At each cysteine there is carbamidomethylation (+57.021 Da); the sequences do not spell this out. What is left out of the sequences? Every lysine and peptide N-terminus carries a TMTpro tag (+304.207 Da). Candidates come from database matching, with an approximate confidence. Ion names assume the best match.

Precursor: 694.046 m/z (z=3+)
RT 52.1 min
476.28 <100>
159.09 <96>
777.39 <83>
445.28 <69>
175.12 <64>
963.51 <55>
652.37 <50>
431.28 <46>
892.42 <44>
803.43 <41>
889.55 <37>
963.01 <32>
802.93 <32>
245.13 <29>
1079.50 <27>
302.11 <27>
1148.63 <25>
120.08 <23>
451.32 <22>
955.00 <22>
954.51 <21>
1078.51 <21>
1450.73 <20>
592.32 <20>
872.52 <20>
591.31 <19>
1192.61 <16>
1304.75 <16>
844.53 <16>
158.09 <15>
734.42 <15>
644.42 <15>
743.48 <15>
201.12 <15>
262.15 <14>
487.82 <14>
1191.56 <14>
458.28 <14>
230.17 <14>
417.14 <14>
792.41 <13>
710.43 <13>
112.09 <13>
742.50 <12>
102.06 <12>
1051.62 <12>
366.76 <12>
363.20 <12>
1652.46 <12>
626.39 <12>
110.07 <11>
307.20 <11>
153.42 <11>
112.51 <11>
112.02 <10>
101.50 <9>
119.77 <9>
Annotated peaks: 175.12 [y1]; 262.15 [y2]; 363.20 [y3]; 476.28 [y4]; 591.31 [y5]; 777.39 [y6]; 892.42 [y7]; 1078.51 [y8]; 889.55 [b5]; 445.28 [b5(2+)]; 652.37 [b8(2+)]; 802.93 [b10(2+)]; 158.09 [y1-17]; 245.13 [y2-17]; 458.28 [y4-18]; 742.50 [b4-18]; 743.48 [b4-17]; 872.52 [b5-17]; 201.12 [int LS]; 302.11 [int WD]; 417.14 [int DWD]; 102.06 [imm E]; 112.09 [imm R-17]; 159.09 [imm W]; 803.43 [b10(2+) 13C]
Proposed sequence: RLSVEIWDWDLTSR - confident
PTMs: only the fixed ones; Elemental formula: C88[13C]7H147N23[15N]2O27; Monoisotopic mass: 2079.1074 Da; Share of listed intensity explained: 60%; Bonds covered: 9 of 13; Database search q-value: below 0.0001; Protein match: Protein kinase C beta type (Prkcb, P68404); Location: 239-252; Protein's organism: Mus musculus; Measured neutral mass: 2079.116 Da

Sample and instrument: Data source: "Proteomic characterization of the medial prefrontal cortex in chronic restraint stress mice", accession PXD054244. The specimen is from Mus musculus. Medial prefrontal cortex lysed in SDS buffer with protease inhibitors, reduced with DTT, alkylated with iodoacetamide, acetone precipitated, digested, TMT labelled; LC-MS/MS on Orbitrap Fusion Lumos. Proteolysis: trypsin. The mass spectrometer was Orbitrap Fusion Lumos.